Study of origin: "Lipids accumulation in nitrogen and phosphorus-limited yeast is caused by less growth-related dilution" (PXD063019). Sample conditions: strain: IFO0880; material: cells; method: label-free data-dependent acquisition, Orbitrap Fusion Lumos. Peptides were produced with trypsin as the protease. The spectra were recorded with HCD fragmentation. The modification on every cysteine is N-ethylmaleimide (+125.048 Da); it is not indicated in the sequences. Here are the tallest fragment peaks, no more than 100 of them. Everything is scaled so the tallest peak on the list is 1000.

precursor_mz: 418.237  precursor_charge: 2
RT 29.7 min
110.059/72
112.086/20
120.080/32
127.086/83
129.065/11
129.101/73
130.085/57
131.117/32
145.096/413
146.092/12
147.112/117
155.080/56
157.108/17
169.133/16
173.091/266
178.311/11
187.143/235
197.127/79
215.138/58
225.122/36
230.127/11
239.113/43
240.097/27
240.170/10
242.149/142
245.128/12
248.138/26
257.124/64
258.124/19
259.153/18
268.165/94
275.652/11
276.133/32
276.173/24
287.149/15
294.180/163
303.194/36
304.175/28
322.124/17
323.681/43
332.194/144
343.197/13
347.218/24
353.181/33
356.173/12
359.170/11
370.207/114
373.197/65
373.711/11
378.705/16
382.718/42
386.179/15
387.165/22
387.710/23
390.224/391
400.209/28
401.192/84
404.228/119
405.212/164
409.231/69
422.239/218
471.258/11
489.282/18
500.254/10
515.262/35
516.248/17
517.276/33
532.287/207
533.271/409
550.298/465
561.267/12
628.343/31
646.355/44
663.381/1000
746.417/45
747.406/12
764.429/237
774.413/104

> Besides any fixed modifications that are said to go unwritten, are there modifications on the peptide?
No reportable modification.

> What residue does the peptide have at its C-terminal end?
Lysine, written K.

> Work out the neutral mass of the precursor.
The neutral mass is 834.459 Da, from (m/z − 1.00728) × 2.

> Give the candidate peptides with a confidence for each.
ATLQQFK
Certainty: very strong

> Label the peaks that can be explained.
F immonium (120.080), y1-H2O (129.101), y1-NH3 (130.085), a2 (145.096), y1 (147.112), b2-H2O (155.080), b2 (173.091), int(TL-CO) (187.143), int(TL-H2O) (197.127), int(TL) (215.138), int(LQ) (242.149), int(QF-CO) (248.138), int(QQ) (257.124), b3-H2O (268.165), y4++ (275.652), int(QF) (276.133), y2 (294.180), y5-NH3++ (323.681), y5++ (332.194), int(TLQ) (343.197), int(LQQ) (370.207), y6-H2O++ (373.711), y6++ (382.718), y3-H2O (404.228), y3-NH3 (405.212), prec-H2O++ (409.231), y3 (422.239), int(TLQQ) (471.258), int(LQQF) (517.276), y4-H2O (532.287), y4-NH3 (533.271), y4 (550.298), y5-NH3 (646.355), y5 (663.381), y6-H2O (746.417), y6-NH3 (747.406), y6 (764.429)

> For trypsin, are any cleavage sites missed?
The peptide contains none.

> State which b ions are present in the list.
b2.